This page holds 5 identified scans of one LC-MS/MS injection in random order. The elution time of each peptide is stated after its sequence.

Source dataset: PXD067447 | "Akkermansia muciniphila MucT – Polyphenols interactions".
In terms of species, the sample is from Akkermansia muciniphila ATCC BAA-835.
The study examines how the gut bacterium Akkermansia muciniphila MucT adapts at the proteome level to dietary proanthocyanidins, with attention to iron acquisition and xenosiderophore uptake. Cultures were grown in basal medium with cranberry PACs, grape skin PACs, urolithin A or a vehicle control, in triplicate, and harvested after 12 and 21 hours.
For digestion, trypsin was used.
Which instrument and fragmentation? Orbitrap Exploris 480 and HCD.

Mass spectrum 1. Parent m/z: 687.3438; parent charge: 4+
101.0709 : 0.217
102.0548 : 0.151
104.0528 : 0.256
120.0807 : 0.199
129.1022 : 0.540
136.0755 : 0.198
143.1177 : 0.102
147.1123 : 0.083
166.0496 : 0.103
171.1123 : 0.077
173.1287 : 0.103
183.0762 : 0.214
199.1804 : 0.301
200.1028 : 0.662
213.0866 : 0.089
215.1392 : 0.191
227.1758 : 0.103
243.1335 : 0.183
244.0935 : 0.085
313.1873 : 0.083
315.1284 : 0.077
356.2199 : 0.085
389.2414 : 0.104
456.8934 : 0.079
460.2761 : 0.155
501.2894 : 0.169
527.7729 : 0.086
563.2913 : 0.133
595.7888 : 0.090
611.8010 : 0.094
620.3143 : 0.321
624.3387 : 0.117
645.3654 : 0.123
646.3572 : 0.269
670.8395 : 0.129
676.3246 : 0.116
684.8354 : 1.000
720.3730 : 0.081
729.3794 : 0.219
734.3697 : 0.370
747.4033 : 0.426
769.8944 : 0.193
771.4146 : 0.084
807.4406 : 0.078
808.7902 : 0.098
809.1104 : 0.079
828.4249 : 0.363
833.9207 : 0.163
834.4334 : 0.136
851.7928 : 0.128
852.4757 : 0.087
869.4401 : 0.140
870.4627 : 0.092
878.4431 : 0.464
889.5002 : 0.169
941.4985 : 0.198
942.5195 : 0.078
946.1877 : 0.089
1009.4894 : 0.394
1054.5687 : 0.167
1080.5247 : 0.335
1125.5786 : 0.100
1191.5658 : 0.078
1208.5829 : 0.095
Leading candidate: KDEKLDPDIANEVAQAMMTWALEK
P(correct): 0.99
Fragment annotation: 101.0709 [imm Q], 102.0548 [imm E], 104.0528 [imm M], 129.1022 [y1-H2O], 143.1177 [internal VA-CO], 147.1123 [y1], 171.1123 [internal VA], 200.1028 [internal AQ], 213.0866 [internal DP], 215.1392 [internal LE-CO], 243.1335 [internal LE], 244.0935 [internal NE], 315.1284 [internal ANE], 389.2414 [y3], 456.8934 [b12+++], 460.2761 [y4], 527.7729 [b9++], 563.2913 [b10++], 595.7888 [y10-H2O++], 611.8010 [b11-NH3++], 620.3143 [b11++], 646.3572 [y5], 676.3246 [b12-NH3++], 684.8354 [b12++], 729.3794 [b6], 734.3697 [b13++], 747.4033 [y6], 769.8944 [b14++], 833.9207 [b15++], 869.4401 [b16++], 878.4431 [y7], 1009.4894 [y8], 1080.5247 [y9], 1125.5786 [b10], 1191.5658 [y10-NH3], 1208.5829 [y10]
tR = 54.4 min

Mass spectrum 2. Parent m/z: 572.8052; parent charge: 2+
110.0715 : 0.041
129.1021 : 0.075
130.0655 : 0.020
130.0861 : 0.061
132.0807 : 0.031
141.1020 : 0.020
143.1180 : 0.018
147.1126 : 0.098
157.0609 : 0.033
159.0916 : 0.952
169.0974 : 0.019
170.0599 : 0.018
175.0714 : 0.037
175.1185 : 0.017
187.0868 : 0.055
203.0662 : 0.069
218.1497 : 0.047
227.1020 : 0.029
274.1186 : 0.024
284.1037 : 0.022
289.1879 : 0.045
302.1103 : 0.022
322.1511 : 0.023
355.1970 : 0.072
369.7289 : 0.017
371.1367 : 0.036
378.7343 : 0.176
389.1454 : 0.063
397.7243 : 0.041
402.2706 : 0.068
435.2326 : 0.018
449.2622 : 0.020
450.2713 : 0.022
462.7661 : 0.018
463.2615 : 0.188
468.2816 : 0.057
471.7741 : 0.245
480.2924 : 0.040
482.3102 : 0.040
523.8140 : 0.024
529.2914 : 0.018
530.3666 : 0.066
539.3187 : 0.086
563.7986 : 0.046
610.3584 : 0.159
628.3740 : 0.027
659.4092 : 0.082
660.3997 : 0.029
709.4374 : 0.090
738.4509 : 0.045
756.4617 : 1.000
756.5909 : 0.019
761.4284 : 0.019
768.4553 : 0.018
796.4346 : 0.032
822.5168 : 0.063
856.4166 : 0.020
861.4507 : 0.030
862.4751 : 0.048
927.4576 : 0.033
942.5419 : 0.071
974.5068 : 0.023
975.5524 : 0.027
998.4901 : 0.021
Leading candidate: SDWPEKLAAK
P(correct): 0.99
Fragment annotation: 129.1021 [y1-H2O], 130.0861 [y1-NH3], 147.1126 [y1], 159.0916 [imm W], 175.0714 [a2], 203.0662 [b2], 218.1497 [y2], 227.1020 [internal PE], 289.1879 [y3], 355.1970 [internal PEK], 369.7289 [y7-H2O++], 371.1367 [b3-H2O], 378.7343 [y7++], 389.1454 [b3], 402.2706 [y4], 462.7661 [y8-H2O++], 463.2615 [y8-NH3++], 468.2816 [internal PEKL], 471.7741 [y8++], 529.2914 [y9++], 530.3666 [y5], 539.3187 [internal PEKLA], 563.7986 [parent-H2O++], 610.3584 [internal PEKLAA], 659.4092 [y6], 738.4509 [y7-H2O], 756.4617 [y7], 856.4166 [b7], 927.4576 [b8], 942.5419 [y8], 998.4901 [b9]
tR = 19.2 min

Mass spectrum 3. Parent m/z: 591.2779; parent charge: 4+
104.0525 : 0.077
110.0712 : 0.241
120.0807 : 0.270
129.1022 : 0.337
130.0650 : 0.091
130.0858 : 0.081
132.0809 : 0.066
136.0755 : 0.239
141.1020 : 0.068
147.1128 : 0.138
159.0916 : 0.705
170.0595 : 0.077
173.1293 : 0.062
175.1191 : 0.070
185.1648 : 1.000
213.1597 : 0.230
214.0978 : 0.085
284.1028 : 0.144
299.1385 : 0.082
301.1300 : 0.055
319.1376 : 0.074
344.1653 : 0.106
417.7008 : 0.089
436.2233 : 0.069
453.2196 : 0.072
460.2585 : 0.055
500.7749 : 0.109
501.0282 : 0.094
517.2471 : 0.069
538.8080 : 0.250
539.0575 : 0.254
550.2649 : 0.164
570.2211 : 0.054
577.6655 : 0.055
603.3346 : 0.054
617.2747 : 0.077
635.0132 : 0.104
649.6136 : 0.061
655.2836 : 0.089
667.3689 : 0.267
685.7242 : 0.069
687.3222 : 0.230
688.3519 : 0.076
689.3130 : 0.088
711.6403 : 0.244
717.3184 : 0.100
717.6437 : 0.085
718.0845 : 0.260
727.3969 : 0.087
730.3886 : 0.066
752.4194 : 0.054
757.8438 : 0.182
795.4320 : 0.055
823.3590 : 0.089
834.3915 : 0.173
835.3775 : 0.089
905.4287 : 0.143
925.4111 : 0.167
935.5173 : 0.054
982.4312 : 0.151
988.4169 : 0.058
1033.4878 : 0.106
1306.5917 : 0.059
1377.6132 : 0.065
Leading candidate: VIWNGFMHADGTGAAFHNGTMK
P(correct): 0.99
Fragment annotation: 104.0525 [imm M], 110.0712 [imm H], 120.0807 [imm F], 129.1022 [y1-H2O], 130.0858 [y1-NH3], 147.1128 [y1], 159.0916 [imm W], 185.1648 [a2], 213.1597 [b2], 301.1300 [internal WN], 319.1376 [internal NGF], 344.1653 [y6++], 417.7008 [y7++], 436.2233 [y4], 453.2196 [y8++], 517.2471 [y10++], 550.2649 [y5], 617.2747 [y18+++], 655.2836 [y19+++], 687.3222 [y6], 689.3130 [y14++], 717.3184 [y20+++], 757.8438 [y15++], 823.3590 [y16++], 834.3915 [y7], 905.4287 [y8], 925.4111 [y18++], 982.4312 [y19++], 1033.4878 [y10], 1306.5917 [y13], 1377.6132 [y14]
tR = 29.6 min

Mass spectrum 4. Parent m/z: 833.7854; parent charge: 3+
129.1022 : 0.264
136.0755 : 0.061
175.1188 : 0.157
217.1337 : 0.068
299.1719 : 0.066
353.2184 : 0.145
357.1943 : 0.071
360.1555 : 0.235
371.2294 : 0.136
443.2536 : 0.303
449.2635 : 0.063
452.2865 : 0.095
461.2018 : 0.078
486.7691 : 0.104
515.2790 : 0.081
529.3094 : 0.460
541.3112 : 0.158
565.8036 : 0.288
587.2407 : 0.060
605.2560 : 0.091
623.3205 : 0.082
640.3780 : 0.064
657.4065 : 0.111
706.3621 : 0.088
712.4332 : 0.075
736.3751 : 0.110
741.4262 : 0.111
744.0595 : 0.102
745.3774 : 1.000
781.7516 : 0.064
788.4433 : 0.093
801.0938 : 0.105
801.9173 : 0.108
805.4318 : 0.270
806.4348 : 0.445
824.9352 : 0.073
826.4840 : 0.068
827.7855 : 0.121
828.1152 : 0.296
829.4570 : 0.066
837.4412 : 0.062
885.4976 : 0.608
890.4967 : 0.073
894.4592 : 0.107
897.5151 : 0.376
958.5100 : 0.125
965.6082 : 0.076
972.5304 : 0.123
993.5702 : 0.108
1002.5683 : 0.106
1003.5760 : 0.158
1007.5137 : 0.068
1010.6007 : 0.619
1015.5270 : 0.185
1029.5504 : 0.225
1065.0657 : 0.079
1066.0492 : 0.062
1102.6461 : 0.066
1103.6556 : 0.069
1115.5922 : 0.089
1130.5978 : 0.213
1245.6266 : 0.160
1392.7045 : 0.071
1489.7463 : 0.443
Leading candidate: VGITVNKNAIPFDTGSPMKPSGIR
P(correct): 0.99
Fragment annotation: 129.1022 [a2], 175.1188 [y1], 299.1719 [internal NAI], 353.2184 [b4-H2O], 357.1943 [internal PMK], 360.1555 [internal PFD], 371.2294 [b4], 443.2536 [y8++], 449.2635 [b9++], 452.2865 [b5-H2O], 461.2018 [internal PFDT], 486.7691 [y9++], 515.2790 [y10++], 529.3094 [y5], 565.8036 [y11++], 605.2560 [internal PFDTGS], 623.3205 [y12++], 640.3780 [y6-NH3], 657.4065 [y6], 712.4332 [b7], 736.3751 [y14-H2O++], 744.0595 [y21+++], 745.3774 [y14++], 781.7516 [y22+++], 788.4433 [y7], 801.9173 [y15++], 826.4840 [b8], 827.7855 [parent-H2O+++], 828.1152 [parent-NH3+++], 837.4412 [y16++], 885.4976 [y8], 894.4592 [y17++], 897.5151 [b9], 958.5100 [y18++], 972.5304 [y9], 993.5702 [b10-NH3], 1010.6007 [b10], 1015.5270 [y19++], 1029.5504 [y10], 1065.0657 [y20++], 1115.5922 [y21++], 1130.5978 [y11], 1245.6266 [y12], 1392.7045 [y13], 1489.7463 [y14]
tR = 27.9 min

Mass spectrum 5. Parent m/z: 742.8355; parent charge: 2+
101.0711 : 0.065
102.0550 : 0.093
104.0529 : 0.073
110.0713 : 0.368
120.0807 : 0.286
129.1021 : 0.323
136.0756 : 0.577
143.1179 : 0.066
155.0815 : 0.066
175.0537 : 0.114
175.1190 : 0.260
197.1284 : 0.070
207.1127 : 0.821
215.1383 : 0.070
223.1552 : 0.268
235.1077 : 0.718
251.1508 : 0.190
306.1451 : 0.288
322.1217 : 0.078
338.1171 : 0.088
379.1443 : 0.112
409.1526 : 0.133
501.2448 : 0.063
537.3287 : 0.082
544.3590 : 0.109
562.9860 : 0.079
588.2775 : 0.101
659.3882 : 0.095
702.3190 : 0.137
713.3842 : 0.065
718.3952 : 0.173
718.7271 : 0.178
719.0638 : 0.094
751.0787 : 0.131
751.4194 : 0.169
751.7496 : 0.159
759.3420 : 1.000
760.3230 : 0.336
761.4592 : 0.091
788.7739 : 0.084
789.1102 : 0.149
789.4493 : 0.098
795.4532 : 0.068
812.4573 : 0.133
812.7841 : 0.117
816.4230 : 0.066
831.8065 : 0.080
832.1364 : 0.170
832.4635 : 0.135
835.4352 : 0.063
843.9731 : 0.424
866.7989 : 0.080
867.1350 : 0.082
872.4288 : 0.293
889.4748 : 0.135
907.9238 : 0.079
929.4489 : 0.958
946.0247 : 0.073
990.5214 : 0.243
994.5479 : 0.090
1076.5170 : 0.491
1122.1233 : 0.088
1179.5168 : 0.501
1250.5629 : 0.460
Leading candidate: AYACFGIGNSYYR
P(correct): 0.99
Fragment annotation: 120.0807 [imm F], 136.0756 [imm Y], 175.0537 [internal AC], 175.1190 [y1], 207.1127 [a2], 235.1077 [b2], 306.1451 [b3], 322.1217 [internal ACF], 338.1171 [internal YAC], 379.1443 [internal ACFG], 409.1526 [b4], 501.2448 [y3], 588.2775 [y4], 702.3190 [y5], 759.3420 [y6], 872.4288 [y7], 929.4489 [y8], 1076.5170 [y9], 1179.5168 [y10], 1250.5629 [y11]
Probably mixed in: HILYTHRIEKLPLVDEHGVLAGLITETDIQKR, 5+, precursor 742.42. Ions: 251.1508 [b2], 544.3590 [y4], 659.3882 [y5], 889.4748 [y7], 990.5214 [y8]
tR = 31.9 min